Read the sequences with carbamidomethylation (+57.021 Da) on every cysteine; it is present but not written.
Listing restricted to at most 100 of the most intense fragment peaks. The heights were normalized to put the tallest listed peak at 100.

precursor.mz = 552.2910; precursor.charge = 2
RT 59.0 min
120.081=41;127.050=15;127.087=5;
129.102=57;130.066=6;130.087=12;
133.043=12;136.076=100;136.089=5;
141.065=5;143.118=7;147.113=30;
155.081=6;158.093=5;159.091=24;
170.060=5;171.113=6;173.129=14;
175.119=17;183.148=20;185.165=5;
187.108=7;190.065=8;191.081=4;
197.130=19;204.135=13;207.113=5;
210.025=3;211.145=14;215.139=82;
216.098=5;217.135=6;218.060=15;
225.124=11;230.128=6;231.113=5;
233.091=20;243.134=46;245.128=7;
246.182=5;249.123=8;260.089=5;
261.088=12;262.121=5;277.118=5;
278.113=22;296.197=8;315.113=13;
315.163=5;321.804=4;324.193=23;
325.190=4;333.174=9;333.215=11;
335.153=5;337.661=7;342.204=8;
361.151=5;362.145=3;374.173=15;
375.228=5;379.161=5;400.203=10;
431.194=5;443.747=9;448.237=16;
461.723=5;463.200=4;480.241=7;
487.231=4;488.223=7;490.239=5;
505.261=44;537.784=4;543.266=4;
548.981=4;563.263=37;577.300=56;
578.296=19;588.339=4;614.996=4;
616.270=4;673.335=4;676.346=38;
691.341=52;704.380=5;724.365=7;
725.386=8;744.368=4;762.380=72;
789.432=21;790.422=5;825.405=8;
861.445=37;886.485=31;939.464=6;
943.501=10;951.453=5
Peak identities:
y(1)-18	129.102
y(1)-17	130.087
y(1)	147.113
immonium W	159.091
a(2)	215.139
b(2)-18	225.124
b(2)	243.134
y(2)	246.182
int(GDS)	260.089
b(3)-18	324.193
y(3)	333.215
y(6)-17(2+)	337.661
b(3)	342.204
y(4)	448.237
y(5)	505.261
y(6)-18	673.335
y(6)	691.341
y(7)-18	744.368
y(7)	762.380
y(8)	861.445
b(9)-18	939.464
Best match: ELVAWGDSVK
Estimated confidence: 99%
Mods: none
Formula: C50H78N12O16
Monoisotopic mass: 1102.5659 Da
Error: +1.4 ppm
Explained intensity: 39%
Backbone bonds with an ion: 8 of 9
Order not fixed by the main ion series: E1-L2

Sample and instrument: Digestion protease: trypsin. Acquisition instrument: Q Exactive HF.